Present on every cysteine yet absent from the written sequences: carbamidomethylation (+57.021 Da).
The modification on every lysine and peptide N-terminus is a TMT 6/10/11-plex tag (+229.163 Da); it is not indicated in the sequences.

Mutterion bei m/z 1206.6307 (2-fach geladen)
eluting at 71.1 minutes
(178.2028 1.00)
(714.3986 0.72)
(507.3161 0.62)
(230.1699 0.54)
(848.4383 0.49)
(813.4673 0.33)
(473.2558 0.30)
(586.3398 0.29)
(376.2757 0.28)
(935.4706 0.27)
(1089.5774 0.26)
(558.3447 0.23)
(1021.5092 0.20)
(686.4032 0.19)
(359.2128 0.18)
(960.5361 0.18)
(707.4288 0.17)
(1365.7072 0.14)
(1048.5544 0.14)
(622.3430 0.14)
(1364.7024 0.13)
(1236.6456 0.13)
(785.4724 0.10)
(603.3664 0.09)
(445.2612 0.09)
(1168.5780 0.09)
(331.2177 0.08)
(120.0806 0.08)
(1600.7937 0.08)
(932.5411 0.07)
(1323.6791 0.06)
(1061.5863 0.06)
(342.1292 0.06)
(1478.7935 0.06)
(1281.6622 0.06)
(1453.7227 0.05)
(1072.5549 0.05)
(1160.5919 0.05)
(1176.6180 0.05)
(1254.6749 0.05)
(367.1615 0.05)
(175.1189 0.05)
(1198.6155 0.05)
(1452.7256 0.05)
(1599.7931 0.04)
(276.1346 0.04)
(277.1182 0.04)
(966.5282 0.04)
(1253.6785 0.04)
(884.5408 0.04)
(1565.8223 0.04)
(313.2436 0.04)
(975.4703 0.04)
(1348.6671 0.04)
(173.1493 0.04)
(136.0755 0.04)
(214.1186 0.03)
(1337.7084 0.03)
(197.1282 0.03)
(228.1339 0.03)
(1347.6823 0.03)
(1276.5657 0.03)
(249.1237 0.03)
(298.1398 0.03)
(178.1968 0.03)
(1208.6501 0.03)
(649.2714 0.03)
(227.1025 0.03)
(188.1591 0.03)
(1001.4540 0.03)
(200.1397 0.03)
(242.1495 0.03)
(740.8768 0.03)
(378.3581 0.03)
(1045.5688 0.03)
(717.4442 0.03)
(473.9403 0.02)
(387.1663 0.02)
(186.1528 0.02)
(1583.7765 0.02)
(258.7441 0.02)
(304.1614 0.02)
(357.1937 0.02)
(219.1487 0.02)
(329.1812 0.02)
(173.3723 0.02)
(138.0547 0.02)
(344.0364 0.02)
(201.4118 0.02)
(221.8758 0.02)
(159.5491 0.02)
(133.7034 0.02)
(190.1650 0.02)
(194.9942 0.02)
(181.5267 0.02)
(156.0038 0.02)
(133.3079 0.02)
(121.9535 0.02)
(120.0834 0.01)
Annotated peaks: y1 = 376.2757, y2 = 507.3161, y3 = 622.3430, y5 = 848.4383, y6 = 935.4706, y7 = 1048.5544, y8 = 1176.6180, y9 = 1323.6791, y10 = 1452.7256, y11 = 1599.7931, b1 = 359.2128, b2 = 473.2558, b3 = 586.3398, b4 = 714.3986, b5 = 813.4673, b6 = 960.5361, b7 = 1089.5774, b8 = 1236.6456, b9 = 1364.7024, b7-NH3 = 1072.5549, b9-NH3 = 1347.6823, a1 = 331.2177, a2 = 445.2612, a3 = 558.3447, a4 = 686.4032, a5 = 785.4724, a6 = 932.5411, a7 = 1061.5863, a8 = 1208.6501, int(NL-CO) = 200.1397, int(PE) = 227.1025, int(NL) = 228.1339, int(LQ) = 242.1495, int(FE-CO) = 249.1237, int(FQ) = 276.1346, int(FE) = 277.1182, int(QLS) = 329.1812, int(PED) = 342.1292, imm F = 120.0806, whole tag = 230.1699, b9 M+1 = 1365.7072, y10 M+1 = 1453.7227, y11 M+1 = 1600.7937
Candidate sequences:
* ENLQVFEFQLSPEDMK	99%
Theoretical neutral mass: 2411.2448 Da; Precursor error: +0.8 ppm; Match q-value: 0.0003; From protein: Aldo-keto reductase family 1, member C12 (Akr1c12, Q91X42); Protein positions: 279-294; Precursor neutral mass: 2411.247 Da

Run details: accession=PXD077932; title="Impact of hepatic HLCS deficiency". The sample originates from Mus musculus. Experimental condition: run type: fraction series; material: liver; genotype: Hlcs floxed; time: 24 h fasted; tmt mix: eGFP-injected control and iCre-injected Hlcs liver knockout; fraction: 3. Proteolytic enzyme: trypsin. Instrument used: Orbitrap Fusion Lumos. Fragmentation used: HCD.